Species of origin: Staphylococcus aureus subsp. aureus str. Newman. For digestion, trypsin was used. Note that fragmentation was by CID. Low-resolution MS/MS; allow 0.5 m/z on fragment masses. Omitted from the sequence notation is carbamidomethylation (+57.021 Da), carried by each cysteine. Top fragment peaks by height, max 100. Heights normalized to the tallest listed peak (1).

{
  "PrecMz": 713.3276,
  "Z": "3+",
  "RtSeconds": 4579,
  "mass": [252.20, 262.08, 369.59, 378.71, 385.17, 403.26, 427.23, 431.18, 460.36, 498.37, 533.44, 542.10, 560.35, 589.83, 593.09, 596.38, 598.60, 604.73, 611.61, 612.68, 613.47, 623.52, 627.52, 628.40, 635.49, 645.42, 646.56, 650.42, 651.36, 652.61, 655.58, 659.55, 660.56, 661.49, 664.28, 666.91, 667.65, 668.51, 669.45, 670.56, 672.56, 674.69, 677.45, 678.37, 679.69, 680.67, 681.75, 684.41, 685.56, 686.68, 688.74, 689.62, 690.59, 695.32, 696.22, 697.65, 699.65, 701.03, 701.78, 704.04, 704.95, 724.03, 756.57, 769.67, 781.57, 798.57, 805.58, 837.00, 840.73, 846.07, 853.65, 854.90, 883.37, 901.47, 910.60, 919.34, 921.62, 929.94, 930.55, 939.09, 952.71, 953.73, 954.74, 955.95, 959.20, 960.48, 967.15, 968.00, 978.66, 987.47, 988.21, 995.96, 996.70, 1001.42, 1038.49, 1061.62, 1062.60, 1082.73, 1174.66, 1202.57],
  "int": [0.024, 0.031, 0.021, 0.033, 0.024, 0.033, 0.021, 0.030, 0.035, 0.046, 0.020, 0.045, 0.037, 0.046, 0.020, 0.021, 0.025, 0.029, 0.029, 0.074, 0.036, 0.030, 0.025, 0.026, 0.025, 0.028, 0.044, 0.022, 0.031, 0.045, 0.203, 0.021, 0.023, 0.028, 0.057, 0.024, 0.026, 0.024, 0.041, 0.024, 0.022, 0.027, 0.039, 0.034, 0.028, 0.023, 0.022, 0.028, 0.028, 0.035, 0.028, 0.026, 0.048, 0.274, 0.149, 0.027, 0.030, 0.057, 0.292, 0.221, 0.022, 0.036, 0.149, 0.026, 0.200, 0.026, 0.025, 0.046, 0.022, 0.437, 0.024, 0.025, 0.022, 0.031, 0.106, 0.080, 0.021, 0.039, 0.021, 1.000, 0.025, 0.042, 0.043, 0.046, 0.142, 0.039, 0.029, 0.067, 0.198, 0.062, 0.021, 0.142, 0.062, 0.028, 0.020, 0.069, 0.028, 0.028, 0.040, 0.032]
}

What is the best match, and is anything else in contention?
- FNGEEDNSYYYPVIKDGK (99%)

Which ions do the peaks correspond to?
939.09: y16++
846.07: y14++
781.57: y13++
756.57: y7
959.20: b16-H2O++
995.96: y17++
910.60: y15++ or b15++
560.35: y5
262.08: b2
1082.73: y9
659.55: y6

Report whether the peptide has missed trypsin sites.
n = 1; after K15.

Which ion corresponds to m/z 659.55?
The ion y6 gives the peak at m/z 659.55; it corresponds to the last 6 residues (VIKDGK), charge 1+.

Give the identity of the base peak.
The m/z 939.09 peak is y16++, meaning the last 16 residues (GEEDNSYYYPVIKDGK), charge 2+.